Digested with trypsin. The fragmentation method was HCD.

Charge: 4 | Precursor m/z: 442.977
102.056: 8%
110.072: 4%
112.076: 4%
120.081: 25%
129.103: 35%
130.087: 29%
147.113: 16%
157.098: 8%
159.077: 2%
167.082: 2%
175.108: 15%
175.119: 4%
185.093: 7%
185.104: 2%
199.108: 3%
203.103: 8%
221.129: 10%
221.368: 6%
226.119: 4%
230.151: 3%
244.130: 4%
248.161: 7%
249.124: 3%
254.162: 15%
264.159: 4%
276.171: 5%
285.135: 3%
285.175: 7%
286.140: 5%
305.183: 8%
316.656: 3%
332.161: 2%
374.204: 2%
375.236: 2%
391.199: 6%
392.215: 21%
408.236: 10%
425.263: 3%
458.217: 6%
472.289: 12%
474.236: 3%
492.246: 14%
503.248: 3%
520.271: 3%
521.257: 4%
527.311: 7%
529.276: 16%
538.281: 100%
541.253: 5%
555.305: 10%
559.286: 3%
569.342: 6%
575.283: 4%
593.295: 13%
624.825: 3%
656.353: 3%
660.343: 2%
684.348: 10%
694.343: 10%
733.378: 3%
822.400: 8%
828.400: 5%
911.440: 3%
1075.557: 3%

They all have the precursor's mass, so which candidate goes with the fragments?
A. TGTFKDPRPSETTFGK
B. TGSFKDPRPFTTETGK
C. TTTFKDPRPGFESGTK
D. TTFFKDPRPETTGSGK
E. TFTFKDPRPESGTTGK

Answer: C

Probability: 0.99
Fragment annotation:
102.056,imm. E
120.081,imm. F
129.103,y1-H2O
130.087,y1-NH3
147.113,y1
159.077,internal-GT
175.108,a2
185.093,b2-H2O
203.103,b2
221.129,internal-TF-CO
230.151,y2-H2O
244.130,internal-KD
248.161,y2
249.124,internal-TF
254.162,internal-PR
276.171,internal-FK
286.140,b3-H2O
305.183,y3
374.204,y4-H2O
391.199,internal-FKD
392.215,y4
408.236,internal-PRPG
492.246,internal-TFKD
503.248,y5-H2O
521.257,y5
529.276,y10-H2O²⁺
538.281,y10²⁺
555.305,internal-PRPGF
624.825,b11²⁺
684.348,internal-PRPGFE
694.343,b6
733.378,y13²⁺
822.400,y8
1075.557,y10